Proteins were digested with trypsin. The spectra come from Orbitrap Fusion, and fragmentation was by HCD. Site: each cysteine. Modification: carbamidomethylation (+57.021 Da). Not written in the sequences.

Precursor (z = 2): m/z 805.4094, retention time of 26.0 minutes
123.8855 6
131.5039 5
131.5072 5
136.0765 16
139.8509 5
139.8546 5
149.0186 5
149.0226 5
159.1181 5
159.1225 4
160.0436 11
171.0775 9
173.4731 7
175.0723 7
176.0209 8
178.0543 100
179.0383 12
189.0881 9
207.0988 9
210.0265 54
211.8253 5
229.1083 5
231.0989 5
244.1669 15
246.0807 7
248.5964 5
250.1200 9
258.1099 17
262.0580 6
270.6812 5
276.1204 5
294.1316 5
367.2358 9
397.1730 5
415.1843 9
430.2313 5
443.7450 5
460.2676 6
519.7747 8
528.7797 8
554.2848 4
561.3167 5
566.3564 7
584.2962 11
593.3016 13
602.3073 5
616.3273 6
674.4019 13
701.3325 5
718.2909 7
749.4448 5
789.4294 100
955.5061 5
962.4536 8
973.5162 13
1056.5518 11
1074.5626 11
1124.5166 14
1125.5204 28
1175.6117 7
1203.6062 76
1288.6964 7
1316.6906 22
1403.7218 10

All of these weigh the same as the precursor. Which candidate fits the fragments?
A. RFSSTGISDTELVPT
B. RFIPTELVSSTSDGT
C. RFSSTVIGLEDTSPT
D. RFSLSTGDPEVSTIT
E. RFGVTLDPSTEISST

RFGVTLDPSTEISST, labeled E. The b and y ion matches total 0 for A, 1 for B, 0 for C, 0 for D and 13 for E.

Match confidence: 99%
Fragment ions: int SS (175.0723), y2-H2O (189.0881), y2 (207.0988), int TE (231.0989), y3-H2O (276.1204), y3 (294.1316), int PSTE (415.1843), b8 2+ (443.7450), b4 (460.2676), b10-H2O 2+ (528.7797), b5 (561.3167), b11-H2O 2+ (593.3016), b11 2+ (602.3073), b6 (674.4019), b7 (789.4294), b9-H2O (955.5061), b9 (973.5162), b10-H2O (1056.5518), b10 (1074.5626), a11 (1175.6117), b11 (1203.6062), a12 (1288.6964), b12 (1316.6906), b13 (1403.7218)